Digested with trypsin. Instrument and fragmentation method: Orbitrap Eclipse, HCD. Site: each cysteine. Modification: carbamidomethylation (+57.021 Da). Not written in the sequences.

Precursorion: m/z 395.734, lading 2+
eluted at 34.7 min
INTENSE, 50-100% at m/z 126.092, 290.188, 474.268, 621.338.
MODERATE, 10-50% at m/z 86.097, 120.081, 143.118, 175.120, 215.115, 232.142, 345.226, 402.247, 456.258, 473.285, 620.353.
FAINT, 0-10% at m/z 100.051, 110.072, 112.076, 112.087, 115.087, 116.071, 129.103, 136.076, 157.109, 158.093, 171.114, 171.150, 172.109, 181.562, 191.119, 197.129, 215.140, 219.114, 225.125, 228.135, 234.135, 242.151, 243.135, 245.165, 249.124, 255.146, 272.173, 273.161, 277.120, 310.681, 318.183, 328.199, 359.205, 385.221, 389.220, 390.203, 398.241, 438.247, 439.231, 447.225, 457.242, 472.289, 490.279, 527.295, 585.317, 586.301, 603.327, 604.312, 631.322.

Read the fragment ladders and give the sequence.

The precursor m/z of 395.734 at charge 2+ translates to a neutral mass of 789.453 Da.

With water plus a proton (19.018) as the starting point, the y ladder from the C-terminus reads:
y1 175.120: +156.102 = R
y2 232.142: +57.022 = G
y? 402.247: +170.105 = a gap that could be A + V, or G + L/I
y? 473.285: +71.038 = A
y? 620.353: +147.068 = F
The whole peptide (MH+) lies 170.11 above the last y ion, matching a gap that could be A + V, or G + L/I

b fragments, read from the N-terminus, starting with one proton (1.007):
b2 171.114: +170.107 = a gap that could be A + V, or G + L/I
b3 318.183: +147.069 = F
b4 389.220: +71.037 = A
Step from the final b ion to the whole peptide (MH+ - H2O): 383.23 = an open gap

That gives {170.107}FA{170.105}GR; these steps do not settle the rest.

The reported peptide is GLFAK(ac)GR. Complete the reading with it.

170.107 Da is GL, whose residues add up to 170.106.
170.105 Da is K(ac), whose residues add up to 170.106.
The whole peptide comes to 789.450 Da, against 789.453 measured.

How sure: 99%
Peak assignments: imm L/I (86.097), imm R-NH3 (112.087), imm F (120.081), imm K(ac)-NH3 (126.092), a2 (143.118), y1-H2O (157.109), y1-NH3 (158.093), b2 (171.114), y1 (175.120), int(FA-CO) (191.119), y2-NH3 (215.115), int(FA) (219.114), int(K(ac)G) (228.135), y2 (232.142), int(AK(ac)) (242.151), a3 (290.188), y5^2 (310.681), b3 (318.183), y3-NH3 (385.221), b4 (389.220), y3 (402.247), y4-NH3 (456.258), y4 (473.285), y5-NH3 (603.327), y5 (620.353)